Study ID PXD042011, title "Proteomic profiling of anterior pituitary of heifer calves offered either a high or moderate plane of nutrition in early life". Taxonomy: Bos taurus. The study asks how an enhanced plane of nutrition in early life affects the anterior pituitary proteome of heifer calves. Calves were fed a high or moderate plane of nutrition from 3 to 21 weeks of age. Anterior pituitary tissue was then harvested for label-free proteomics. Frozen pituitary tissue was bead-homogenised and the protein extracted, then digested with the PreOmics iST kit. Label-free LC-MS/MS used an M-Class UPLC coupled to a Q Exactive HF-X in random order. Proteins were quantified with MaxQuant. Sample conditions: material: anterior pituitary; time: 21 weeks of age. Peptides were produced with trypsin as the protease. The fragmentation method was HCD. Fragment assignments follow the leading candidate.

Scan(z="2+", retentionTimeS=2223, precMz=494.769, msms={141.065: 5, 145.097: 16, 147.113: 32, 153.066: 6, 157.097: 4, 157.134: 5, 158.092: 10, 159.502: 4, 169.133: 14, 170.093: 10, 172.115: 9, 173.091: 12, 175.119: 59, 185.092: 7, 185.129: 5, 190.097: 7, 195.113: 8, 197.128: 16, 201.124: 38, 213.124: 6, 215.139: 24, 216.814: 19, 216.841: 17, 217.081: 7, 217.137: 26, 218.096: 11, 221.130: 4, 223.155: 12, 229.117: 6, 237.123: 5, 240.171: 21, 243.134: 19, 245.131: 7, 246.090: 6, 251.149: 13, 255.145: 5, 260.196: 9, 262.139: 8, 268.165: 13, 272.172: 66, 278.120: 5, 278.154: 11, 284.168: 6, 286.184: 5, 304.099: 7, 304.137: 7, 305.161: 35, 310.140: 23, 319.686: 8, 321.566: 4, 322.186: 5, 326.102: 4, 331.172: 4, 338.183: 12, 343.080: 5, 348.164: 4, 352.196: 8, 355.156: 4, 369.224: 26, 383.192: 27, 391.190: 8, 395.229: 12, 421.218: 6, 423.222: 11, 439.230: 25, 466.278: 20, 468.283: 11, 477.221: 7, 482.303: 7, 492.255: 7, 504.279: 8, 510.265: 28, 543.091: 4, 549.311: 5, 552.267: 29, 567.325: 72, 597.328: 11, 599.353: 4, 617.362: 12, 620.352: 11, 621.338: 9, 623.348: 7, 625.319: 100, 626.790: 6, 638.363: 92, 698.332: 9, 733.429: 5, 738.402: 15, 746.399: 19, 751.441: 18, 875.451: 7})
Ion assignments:
| m/z | ion |
|---|---|
| 175.119 | y1+ +R |
| 391.190 | y3+ +SE |
| 504.279 | y4+ +L |
| 617.362 | y5+ +L |
| 746.399 | y6+ +E |
| 875.451 | y7+ +E |
| 243.134 | b2+ +LE |
| 158.092 | y1-NH3+ |
| 599.353 | y5-H2O+ |
| 215.139 | a2+ |
Leading candidate: LEELLSER
Confidence: fairly confident
Modifications: none | Elemental formula: C42H73N11O16 | Theoretical neutral mass: 987.5237 Da | Share of listed intensity explained: 12% | Bonds covered: 6 of 7 | Organism: Bos taurus | Measured neutral mass: 987.523 Da | Residues the ladder does not order: S6-E7